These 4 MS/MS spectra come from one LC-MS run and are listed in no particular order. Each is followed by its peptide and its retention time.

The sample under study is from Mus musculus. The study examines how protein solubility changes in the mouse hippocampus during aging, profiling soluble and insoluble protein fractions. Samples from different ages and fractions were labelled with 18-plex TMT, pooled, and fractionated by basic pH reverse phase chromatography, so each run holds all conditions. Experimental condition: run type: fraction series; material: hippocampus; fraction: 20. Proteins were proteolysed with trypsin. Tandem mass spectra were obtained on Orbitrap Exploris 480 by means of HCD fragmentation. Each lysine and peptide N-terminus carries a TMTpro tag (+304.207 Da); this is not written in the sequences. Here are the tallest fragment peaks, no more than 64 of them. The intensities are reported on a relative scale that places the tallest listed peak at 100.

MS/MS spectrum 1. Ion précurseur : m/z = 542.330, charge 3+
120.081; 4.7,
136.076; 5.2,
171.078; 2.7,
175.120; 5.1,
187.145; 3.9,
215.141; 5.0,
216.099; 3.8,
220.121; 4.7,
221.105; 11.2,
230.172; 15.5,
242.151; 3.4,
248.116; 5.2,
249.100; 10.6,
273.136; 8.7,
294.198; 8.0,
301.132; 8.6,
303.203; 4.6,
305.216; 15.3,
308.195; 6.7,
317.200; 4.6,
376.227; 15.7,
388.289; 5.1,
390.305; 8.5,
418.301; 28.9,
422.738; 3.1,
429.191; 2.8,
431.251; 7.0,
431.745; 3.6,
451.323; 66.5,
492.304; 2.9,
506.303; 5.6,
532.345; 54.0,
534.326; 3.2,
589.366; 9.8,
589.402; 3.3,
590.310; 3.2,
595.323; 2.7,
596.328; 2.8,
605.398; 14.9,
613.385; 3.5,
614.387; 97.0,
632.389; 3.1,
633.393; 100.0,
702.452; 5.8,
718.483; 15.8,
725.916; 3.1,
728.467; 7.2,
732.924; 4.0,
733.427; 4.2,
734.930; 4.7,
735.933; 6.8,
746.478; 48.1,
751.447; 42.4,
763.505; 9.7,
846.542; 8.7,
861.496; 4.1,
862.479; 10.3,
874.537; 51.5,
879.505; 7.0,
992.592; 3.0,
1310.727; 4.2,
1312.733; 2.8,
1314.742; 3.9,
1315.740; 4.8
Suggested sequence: LNTLQHYK [0.99]
Fragment assignments:
120.081; 4.7 [?],
136.076; 5.2 [immonium Y],
171.078; 2.7 [?],
175.120; 5.1 [?],
187.145; 3.9 [internal-TL-28],
215.141; 5.0 [internal-TL],
216.099; 3.8 [internal-NT],
220.121; 4.7 [?],
221.105; 11.2 [?],
230.172; 15.5 [?],
242.151; 3.4 [internal-LQ],
248.116; 5.2 [?],
249.100; 10.6 [?],
273.136; 8.7 [internal-HY-28],
294.198; 8.0 [?],
301.132; 8.6 [internal-HY],
303.203; 4.6 [?],
305.216; 15.3 [whole tag],
308.195; 6.7 [?],
317.200; 4.6 [?],
376.227; 15.7 [y3^2+],
388.289; 5.1 [?],
390.305; 8.5 [a1],
418.301; 28.9 [b1],
422.738; 3.1 [?],
429.191; 2.8 [internal-QHY],
431.251; 7.0 [?],
431.745; 3.6 [y4-17^2+],
451.323; 66.5 [y1],
492.304; 2.9 [?],
506.303; 5.6 [b6^2+],
532.345; 54.0 [b2],
534.326; 3.2 [?],
589.366; 9.8 [?],
589.402; 3.3 [?],
590.310; 3.2 [?],
595.323; 2.7 [?],
596.328; 2.8 [?],
605.398; 14.9 [a3],
613.385; 3.5 [?],
614.387; 97.0 [y2],
632.389; 3.1 [?],
633.393; 100.0 [b3],
702.452; 5.8 [?],
718.483; 15.8 [a4],
725.916; 3.1 [?],
728.467; 7.2 [b4-18],
732.924; 4.0 [?],
733.427; 4.2 [?],
734.930; 4.7 [?],
735.933; 6.8 [?],
746.478; 48.1 [b4],
751.447; 42.4 [y3],
763.505; 9.7 [?],
846.542; 8.7 [a5],
861.496; 4.1 [y4-18],
862.479; 10.3 [y4-17],
874.537; 51.5 [b5],
879.505; 7.0 [y4],
992.592; 3.0 [y5],
1310.727; 4.2 [?],
1312.733; 2.8 [?],
1314.742; 3.9 [?],
1315.740; 4.8 [?]
Retention time: 87.1 min

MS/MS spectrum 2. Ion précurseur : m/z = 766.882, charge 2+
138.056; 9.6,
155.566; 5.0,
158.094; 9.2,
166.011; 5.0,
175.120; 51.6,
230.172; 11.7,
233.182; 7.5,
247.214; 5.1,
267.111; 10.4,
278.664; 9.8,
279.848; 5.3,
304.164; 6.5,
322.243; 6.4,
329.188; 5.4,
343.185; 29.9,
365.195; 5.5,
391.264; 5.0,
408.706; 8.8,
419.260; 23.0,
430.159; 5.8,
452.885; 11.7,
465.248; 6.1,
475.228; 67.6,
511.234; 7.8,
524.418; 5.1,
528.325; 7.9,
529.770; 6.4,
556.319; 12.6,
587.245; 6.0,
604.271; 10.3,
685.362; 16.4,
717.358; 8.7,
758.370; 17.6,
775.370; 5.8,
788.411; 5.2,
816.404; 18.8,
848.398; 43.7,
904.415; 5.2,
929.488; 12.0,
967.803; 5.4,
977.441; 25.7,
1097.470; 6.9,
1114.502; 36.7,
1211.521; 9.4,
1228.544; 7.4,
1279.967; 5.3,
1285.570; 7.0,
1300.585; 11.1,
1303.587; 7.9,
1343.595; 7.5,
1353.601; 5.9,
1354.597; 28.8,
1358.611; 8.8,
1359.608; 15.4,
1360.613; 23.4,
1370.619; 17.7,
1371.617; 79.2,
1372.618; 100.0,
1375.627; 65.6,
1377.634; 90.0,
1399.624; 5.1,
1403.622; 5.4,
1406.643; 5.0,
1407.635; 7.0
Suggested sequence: NHEMLEGNER [0.99]
Fragment assignments:
138.056; 9.6 [?],
155.566; 5.0 [?],
158.094; 9.2 [y1-17],
166.011; 5.0 [?],
175.120; 51.6 [y1],
230.172; 11.7 [?],
233.182; 7.5 [?],
247.214; 5.1 [?],
267.111; 10.4 [?],
278.664; 9.8 [?],
279.848; 5.3 [?],
304.164; 6.5 [y2],
322.243; 6.4 [?],
329.188; 5.4 [?],
343.185; 29.9 [?],
365.195; 5.5 [?],
391.264; 5.0 [a1],
408.706; 8.8 [?],
419.260; 23.0 [b1],
430.159; 5.8 [internal-EGNE],
452.885; 11.7 [?],
465.248; 6.1 [b5^2+],
475.228; 67.6 [y4],
511.234; 7.8 [internal-HEML],
524.418; 5.1 [?],
528.325; 7.9 [a2],
529.770; 6.4 [b6^2+],
556.319; 12.6 [b2],
587.245; 6.0 [y5-17],
604.271; 10.3 [y5],
685.362; 16.4 [b3],
717.358; 8.7 [y6],
758.370; 17.6 [parent-17^2+],
775.370; 5.8 [?],
788.411; 5.2 [a4],
816.404; 18.8 [b4],
848.398; 43.7 [y7],
904.415; 5.2 [?],
929.488; 12.0 [b5],
967.803; 5.4 [?],
977.441; 25.7 [y8],
1097.470; 6.9 [y9-17],
1114.502; 36.7 [y9],
1211.521; 9.4 [?],
1228.544; 7.4 [?],
1279.967; 5.3 [?],
1285.570; 7.0 [?],
1300.585; 11.1 [?],
1303.587; 7.9 [?],
1343.595; 7.5 [?],
1353.601; 5.9 [?],
1354.597; 28.8 [?],
1358.611; 8.8 [?],
1359.608; 15.4 [?],
1360.613; 23.4 [?],
1370.619; 17.7 [?],
1371.617; 79.2 [?],
1372.618; 100.0 [?],
1375.627; 65.6 [?],
1377.634; 90.0 [?],
1399.624; 5.1 [?],
1403.622; 5.4 [?],
1406.643; 5.0 [?],
1407.635; 7.0 [?]
Retention time: 19.8 min

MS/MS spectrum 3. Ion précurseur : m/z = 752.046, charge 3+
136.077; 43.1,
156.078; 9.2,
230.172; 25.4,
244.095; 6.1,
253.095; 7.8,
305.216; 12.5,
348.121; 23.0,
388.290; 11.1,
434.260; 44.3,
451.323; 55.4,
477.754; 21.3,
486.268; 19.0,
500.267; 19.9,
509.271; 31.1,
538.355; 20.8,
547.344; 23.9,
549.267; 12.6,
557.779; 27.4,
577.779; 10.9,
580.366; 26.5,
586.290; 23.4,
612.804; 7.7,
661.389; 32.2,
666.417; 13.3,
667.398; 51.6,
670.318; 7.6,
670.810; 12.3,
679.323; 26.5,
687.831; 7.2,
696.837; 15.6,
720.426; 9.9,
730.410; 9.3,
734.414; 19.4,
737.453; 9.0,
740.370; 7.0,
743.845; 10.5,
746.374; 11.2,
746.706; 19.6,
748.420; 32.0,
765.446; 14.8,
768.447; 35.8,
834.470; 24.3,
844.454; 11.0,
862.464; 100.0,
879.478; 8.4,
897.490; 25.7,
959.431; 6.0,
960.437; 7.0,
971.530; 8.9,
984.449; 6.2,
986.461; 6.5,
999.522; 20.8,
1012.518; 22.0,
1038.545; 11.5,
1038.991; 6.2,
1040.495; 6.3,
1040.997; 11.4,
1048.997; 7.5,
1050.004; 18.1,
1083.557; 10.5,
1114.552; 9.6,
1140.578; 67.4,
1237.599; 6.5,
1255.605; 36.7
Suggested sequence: ELNSNHDGADETSEK [0.99]
Fragment assignments:
136.077; 43.1 [?],
156.078; 9.2 [?],
230.172; 25.4 [?],
244.095; 6.1 [internal-DGA],
253.095; 7.8 [internal-HD],
305.216; 12.5 [whole tag],
348.121; 23.0 [?],
388.290; 11.1 [?],
434.260; 44.3 [b1],
451.323; 55.4 [y1],
477.754; 21.3 [?],
486.268; 19.0 [?],
500.267; 19.9 [b6^2+],
509.271; 31.1 [?],
538.355; 20.8 [?],
547.344; 23.9 [b2],
549.267; 12.6 [b7-17^2+],
557.779; 27.4 [b7^2+],
577.779; 10.9 [b8-17^2+],
580.366; 26.5 [y2],
586.290; 23.4 [b8^2+],
612.804; 7.7 [b9-18^2+],
661.389; 32.2 [b3],
666.417; 13.3 [?],
667.398; 51.6 [y3],
670.318; 7.6 [b10-18^2+],
670.810; 12.3 [b10-17^2+],
679.323; 26.5 [b10^2+],
687.831; 7.2 [y10-18^2+],
696.837; 15.6 [y10^2+],
720.426; 9.9 [a4],
730.410; 9.3 [b4-18],
734.414; 19.4 [?],
737.453; 9.0 [?],
740.370; 7.0 [?],
743.845; 10.5 [b11^2+],
746.374; 11.2 [parent-17^3+],
746.706; 19.6 [parent-17^3+ isotope],
748.420; 32.0 [b4],
765.446; 14.8 [?],
768.447; 35.8 [y4],
834.470; 24.3 [a5],
844.454; 11.0 [b5-18],
862.464; 100.0 [b5],
879.478; 8.4 [y5-18],
897.490; 25.7 [y5],
959.431; 6.0 [?],
960.437; 7.0 [?],
971.530; 8.9 [a6],
984.449; 6.2 [?],
986.461; 6.5 [?],
999.522; 20.8 [b6],
1012.518; 22.0 [y6],
1038.545; 11.5 [?],
1038.991; 6.2 [?],
1040.495; 6.3 [?],
1040.997; 11.4 [?],
1048.997; 7.5 [?],
1050.004; 18.1 [?],
1083.557; 10.5 [y7],
1114.552; 9.6 [b7],
1140.578; 67.4 [y8],
1237.599; 6.5 [y9-18],
1255.605; 36.7 [y9]
Retention time: 43.7 min

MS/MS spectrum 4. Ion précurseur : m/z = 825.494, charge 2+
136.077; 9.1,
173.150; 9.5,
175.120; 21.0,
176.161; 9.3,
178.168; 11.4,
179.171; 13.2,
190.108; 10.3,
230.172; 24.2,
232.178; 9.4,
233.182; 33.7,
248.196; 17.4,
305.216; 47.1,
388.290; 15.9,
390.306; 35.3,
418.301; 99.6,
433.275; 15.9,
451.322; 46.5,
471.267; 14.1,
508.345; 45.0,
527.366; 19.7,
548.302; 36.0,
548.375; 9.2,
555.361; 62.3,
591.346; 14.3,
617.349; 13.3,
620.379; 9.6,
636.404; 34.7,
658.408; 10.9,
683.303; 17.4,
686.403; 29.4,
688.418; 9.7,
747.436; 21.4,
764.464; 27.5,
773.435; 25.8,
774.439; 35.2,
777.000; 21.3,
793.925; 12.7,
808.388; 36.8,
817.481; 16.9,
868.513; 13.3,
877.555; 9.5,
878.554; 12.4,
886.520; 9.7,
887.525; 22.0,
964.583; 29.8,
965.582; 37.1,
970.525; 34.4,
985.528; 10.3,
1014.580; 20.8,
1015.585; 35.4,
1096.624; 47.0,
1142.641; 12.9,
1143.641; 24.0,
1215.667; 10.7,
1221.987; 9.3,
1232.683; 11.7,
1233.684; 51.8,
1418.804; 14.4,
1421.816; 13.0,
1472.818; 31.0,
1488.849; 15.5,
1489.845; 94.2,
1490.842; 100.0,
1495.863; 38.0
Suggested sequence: LHMSLQQGK [0.99]
Fragment assignments:
136.077; 9.1 [?],
173.150; 9.5 [?],
175.120; 21.0 [?],
176.161; 9.3 [?],
178.168; 11.4 [?],
179.171; 13.2 [?],
190.108; 10.3 [?],
230.172; 24.2 [?],
232.178; 9.4 [?],
233.182; 33.7 [?],
248.196; 17.4 [?],
305.216; 47.1 [whole tag],
388.290; 15.9 [?],
390.306; 35.3 [a1],
418.301; 99.6 [b1],
433.275; 15.9 [?],
451.322; 46.5 [y1],
471.267; 14.1 [?],
508.345; 45.0 [y2],
527.366; 19.7 [a2],
548.302; 36.0 [?],
548.375; 9.2 [?],
555.361; 62.3 [b2],
591.346; 14.3 [?],
617.349; 13.3 [?],
620.379; 9.6 [?],
636.404; 34.7 [y3],
658.408; 10.9 [a3],
683.303; 17.4 [?],
686.403; 29.4 [b3],
688.418; 9.7 [?],
747.436; 21.4 [y4-17],
764.464; 27.5 [y4],
773.435; 25.8 [b4],
774.439; 35.2 [?],
777.000; 21.3 [?],
793.925; 12.7 [?],
808.388; 36.8 [?],
817.481; 16.9 [?],
868.513; 13.3 [b5-18],
877.555; 9.5 [y5],
878.554; 12.4 [?],
886.520; 9.7 [b5],
887.525; 22.0 [?],
964.583; 29.8 [y6],
965.582; 37.1 [?],
970.525; 34.4 [?],
985.528; 10.3 [?],
1014.580; 20.8 [b6],
1015.585; 35.4 [?],
1096.624; 47.0 [?],
1142.641; 12.9 [b7],
1143.641; 24.0 [?],
1215.667; 10.7 [y8-17],
1221.987; 9.3 [?],
1232.683; 11.7 [y8],
1233.684; 51.8 [?],
1418.804; 14.4 [?],
1421.816; 13.0 [?],
1472.818; 31.0 [?],
1488.849; 15.5 [?],
1489.845; 94.2 [?],
1490.842; 100.0 [?],
1495.863; 38.0 [?]
Retention time: 82.5 min